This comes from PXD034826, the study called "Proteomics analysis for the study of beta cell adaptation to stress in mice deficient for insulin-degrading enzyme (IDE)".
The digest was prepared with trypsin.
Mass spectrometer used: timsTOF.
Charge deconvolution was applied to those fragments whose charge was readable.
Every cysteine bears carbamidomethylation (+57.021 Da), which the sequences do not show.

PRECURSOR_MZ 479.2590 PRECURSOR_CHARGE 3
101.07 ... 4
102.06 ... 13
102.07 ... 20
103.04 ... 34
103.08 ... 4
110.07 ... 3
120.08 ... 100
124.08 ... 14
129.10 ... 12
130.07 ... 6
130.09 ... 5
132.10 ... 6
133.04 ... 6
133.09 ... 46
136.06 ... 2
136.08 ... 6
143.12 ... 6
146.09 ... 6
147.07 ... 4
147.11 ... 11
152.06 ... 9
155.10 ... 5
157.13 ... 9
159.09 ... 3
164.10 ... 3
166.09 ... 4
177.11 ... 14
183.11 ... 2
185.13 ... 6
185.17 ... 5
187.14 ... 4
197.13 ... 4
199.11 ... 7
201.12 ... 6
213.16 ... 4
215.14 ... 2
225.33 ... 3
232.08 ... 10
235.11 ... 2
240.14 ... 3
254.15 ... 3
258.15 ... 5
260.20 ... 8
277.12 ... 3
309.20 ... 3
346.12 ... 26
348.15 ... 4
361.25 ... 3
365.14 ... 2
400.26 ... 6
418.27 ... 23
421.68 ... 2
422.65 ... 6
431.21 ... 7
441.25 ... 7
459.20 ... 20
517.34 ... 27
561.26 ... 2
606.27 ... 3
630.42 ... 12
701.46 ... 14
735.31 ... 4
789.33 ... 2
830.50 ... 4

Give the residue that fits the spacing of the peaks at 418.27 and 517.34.
The difference is 99.07, which corresponds to valine (V), residue mass 99.07.

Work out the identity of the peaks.
* 102.06 = imm E
* 120.08 = imm F
* 129.10 = y1-H2O
* 130.09 = y1-NH3
* 133.04 = a1
* 147.11 = y1
* 157.13 = internal-AL-CO
* 185.13 = internal-AL
* 185.17 = internal-LV-CO
* 187.14 = internal-TL-CO
* 197.13 = internal-TL-H2O
* 201.12 = y4-NH3(2+)
* 213.16 = internal-LV
* 215.14 = internal-TL
* 232.08 = b2
* 240.14 = internal-VGT-H2O
* 258.15 = internal-VGT
* 260.20 = y2
* 277.12 = internal-FE
* 346.12 = b3
* 361.25 = y3
* 400.26 = y4-H2O
* 418.27 = y4
* 431.21 = a4
* 459.20 = b4
* 517.34 = y5
* 606.27 = b5
* 630.42 = y6
* 701.46 = y7
* 789.33 = b7-NH3
* 830.50 = y8

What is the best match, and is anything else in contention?
CANLFEALVGTLK
Confidence: 99%